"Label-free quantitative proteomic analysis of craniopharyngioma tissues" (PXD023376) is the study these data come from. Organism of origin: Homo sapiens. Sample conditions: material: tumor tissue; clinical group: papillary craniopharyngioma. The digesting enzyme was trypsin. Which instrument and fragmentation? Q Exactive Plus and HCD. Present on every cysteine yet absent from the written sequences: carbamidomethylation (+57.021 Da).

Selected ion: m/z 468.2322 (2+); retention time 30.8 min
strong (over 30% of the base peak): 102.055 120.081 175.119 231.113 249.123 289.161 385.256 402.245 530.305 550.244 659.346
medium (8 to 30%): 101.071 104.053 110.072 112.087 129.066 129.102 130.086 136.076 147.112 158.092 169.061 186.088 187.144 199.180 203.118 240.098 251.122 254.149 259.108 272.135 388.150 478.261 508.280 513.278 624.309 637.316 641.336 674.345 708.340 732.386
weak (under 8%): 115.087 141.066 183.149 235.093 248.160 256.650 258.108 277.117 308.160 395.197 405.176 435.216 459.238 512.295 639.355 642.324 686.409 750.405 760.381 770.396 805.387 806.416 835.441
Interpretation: EFEQLNR
ID confidence: 99%
Modifications: none
Calculated monoisotopic mass: 934.4508 Da
Precursor mass error: -1.1 ppm
Protein's organism: Homo sapiens
Neutral mass: 934.450 Da
Annotation: imm(Q) 101.07 | a1 102.06 | imm(R-NH3) 112.09 | imm(F) 120.08 | y1-NH3 158.09 | y1 175.12 | internal EQ-H2O 240.10 | a2 249.12 | internal EQ 258.11 | b2-H2O 259.11 | y2-NH3 272.14 | b2 277.12 | y2 289.16 | b3-H2O 388.15 | y6-NH3++ 395.20 | y3 402.25 | internal FEQ 405.18 | y4-H2O 512.30 | y4-NH3 513.28 | y4 530.31 | y5-H2O 641.34 | y5-NH3 642.32 | y5 659.35 | y6 806.42
Further peaks fit a co-eluting peptide: FMRDPIR/2 at m/z 467.75, with y3 385.26 | b3 435.22 | b4 550.24 | b6 760.38